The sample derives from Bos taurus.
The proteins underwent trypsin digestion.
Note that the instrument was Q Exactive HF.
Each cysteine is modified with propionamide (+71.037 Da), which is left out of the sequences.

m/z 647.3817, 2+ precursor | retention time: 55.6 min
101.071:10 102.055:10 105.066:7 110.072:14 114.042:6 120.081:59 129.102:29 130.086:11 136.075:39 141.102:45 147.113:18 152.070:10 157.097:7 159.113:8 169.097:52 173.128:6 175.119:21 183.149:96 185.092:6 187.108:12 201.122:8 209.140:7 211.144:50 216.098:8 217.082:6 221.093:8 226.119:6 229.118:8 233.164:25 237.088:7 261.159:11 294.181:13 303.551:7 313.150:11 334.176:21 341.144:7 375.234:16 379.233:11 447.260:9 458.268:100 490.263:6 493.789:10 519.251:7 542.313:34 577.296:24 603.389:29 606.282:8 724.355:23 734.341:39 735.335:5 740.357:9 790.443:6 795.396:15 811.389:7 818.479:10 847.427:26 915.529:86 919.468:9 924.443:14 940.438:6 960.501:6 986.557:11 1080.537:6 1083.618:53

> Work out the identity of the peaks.
147.11	y1 +K
294.18	y2 +F
603.39	y5 +PIV
818.48	y7 +SQ
915.53	y8 +P
458.27	y8++
986.56	y9 +A
493.79	y9++
1083.62	y10 +P
542.31	y10++
211.14	b2 +PL
379.23	b4 +PA
129.10	y1-H2O
130.09	y1-NH3
183.15	a2
141.10	PA-CO internal
157.10	PS-CO internal
169.10	PA internal
185.09	PS internal
216.10	SQ internal
226.12	QP internal
313.15	PSQ internal
101.07	immonium Q
120.08	immonium F

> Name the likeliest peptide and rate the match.
PLPAPSQPIVFK, 0.99